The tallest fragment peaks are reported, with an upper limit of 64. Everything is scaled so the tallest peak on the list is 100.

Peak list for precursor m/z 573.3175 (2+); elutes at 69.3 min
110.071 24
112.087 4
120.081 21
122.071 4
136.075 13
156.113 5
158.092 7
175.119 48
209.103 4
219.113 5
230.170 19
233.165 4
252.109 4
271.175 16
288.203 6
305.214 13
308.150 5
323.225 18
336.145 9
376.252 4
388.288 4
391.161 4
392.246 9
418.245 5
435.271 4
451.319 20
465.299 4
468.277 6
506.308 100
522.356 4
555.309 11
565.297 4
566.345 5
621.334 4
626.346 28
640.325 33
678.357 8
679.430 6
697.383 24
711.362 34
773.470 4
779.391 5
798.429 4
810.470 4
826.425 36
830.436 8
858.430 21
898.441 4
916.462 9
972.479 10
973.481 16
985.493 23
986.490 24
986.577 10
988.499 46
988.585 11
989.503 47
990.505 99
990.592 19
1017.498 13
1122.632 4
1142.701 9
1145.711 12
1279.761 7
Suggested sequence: (tmtpro)-YGDAFIR (confident)
Mods: a TMTpro tag on the N-terminus | Formula: C47[13C]7H81N11[15N]2O14 | Monoisotopic mass: 1144.6201 Da | Matched intensity: 36% | Backbone bonds with an ion: 6 of 6 | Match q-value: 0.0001 | Taxon: Mus musculus | Order not fixed by the main ion series: none
Annotated peaks:
110.071 24 n/a
112.087 4 imm(R-NH3)
120.081 21 imm(F)
122.071 4 n/a
136.075 13 imm(Y)
156.113 5 n/a
158.092 7 y1-NH3+
175.119 48 y1+
209.103 4 n/a
219.113 5 n/a
230.170 19 n/a
233.165 4 n/a
252.109 4 n/a
271.175 16 y2-NH3+
288.203 6 y2+
305.214 13 cleaved tag
308.150 5 n/a
323.225 18 n/a
336.145 9 n/a
376.252 4 n/a
388.288 4 n/a
391.161 4 int(GDAF)
392.246 9 n/a
418.245 5 y3-NH3+
435.271 4 y3+
451.319 20 n/a
465.299 4 n/a
468.277 6 b1+
506.308 100 y4+
522.356 4 n/a
555.309 11 n/a
565.297 4 n/a
566.345 5 n/a
621.334 4 y5+
626.346 28 n/a
640.325 33 b3+
678.357 8 y6+
679.430 6 n/a
697.383 24 n/a
711.362 34 b4+
773.470 4 n/a
779.391 5 n/a
798.429 4 n/a
810.470 4 n/a
826.425 36 n/a
830.436 8 a5+
858.430 21 b5+
898.441 4 n/a
916.462 9 n/a
972.479 10 n/a
973.481 16 n/a
985.493 23 n/a
986.490 24 n/a
986.577 10 n/a
988.499 46 n/a
988.585 11 n/a
989.503 47 n/a
990.505 99 n/a
990.592 19 n/a
1017.498 13 n/a
1122.632 4 n/a
1142.701 9 n/a
1145.711 12 n/a
1279.761 7 n/a

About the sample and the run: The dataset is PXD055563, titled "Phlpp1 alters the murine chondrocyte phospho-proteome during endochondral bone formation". Species of origin: Mus musculus. Digest: trypsin. Spectra from Orbitrap Fusion Lumos.